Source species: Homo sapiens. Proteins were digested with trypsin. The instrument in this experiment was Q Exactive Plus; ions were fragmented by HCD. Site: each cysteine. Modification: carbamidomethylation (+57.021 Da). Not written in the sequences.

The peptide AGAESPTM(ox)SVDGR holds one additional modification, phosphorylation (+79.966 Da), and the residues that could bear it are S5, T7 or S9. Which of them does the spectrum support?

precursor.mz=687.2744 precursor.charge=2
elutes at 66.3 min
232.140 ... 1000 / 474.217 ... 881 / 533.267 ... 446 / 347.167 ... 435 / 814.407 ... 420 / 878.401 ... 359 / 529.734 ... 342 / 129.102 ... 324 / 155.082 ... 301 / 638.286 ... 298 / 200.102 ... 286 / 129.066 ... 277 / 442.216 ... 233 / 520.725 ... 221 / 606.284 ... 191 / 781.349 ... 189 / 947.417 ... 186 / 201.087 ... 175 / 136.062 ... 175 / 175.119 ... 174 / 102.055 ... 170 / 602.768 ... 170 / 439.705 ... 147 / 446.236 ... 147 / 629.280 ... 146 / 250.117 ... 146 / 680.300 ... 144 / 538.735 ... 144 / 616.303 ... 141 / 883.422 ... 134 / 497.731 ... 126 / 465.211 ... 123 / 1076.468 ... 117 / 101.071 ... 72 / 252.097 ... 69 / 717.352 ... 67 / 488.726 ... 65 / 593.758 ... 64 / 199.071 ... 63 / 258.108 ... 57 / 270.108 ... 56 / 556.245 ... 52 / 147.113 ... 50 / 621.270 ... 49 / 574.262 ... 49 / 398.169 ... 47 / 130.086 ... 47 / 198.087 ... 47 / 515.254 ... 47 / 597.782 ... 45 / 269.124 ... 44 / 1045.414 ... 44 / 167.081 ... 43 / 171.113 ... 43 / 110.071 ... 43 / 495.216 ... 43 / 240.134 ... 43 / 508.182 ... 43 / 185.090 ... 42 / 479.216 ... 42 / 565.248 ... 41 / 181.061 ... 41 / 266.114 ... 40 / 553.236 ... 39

Supporting ion data: y_8++ at 439.705, y_7+ at 781.349 and y_8+ at 878.401. Fit: S5, not T7. With the modification on S5 there is a fit to y_5+ at 533.267, y_7+ at 781.349 and y_8+ at 878.401; with it on S9 there is not. So it is S5: AGAES(ph)PTM(ox)SVDGR.

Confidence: 99%
Fragment ions:
| m/z | ion |
|---|---|
| 175.119 | y_1+ |
| 232.140 | y_2+ |
| 347.167 | y_3+ |
| 446.236 | y_4+ |
| 533.267 | y_5+ |
| 680.300 | y_6+ |
| 781.349 | y_7+ |
| 878.401 | y_8+ |
| 439.705 | y_8++ |
| 129.066 | b_2+ |
| 200.102 | b_3+ |
| 515.254 | y_5-H2O+ |
| 616.303 | y_6-CH4SO+ |
| 717.352 | y_7-CH4SO+ |
| 814.407 | y_8-CH4SO+ |
| 947.417 | y_9-H3PO4+ |
| 474.217 | y_9-H3PO4++ |
| 1076.468 | y_10-H3PO4+ |
| 538.735 | y_10-H3PO4++ |
| 602.768 | y_12-H3PO4++ |
| 398.169 | b_5-H3PO4+ |
| 495.216 | b_6-H3PO4+ |
| 101.071 | a_2+ |
| 638.286 | p-H3PO4++ |
| 201.087 | int(AE) |
| 258.108 | int(GAE) |
| 102.055 | immonium E |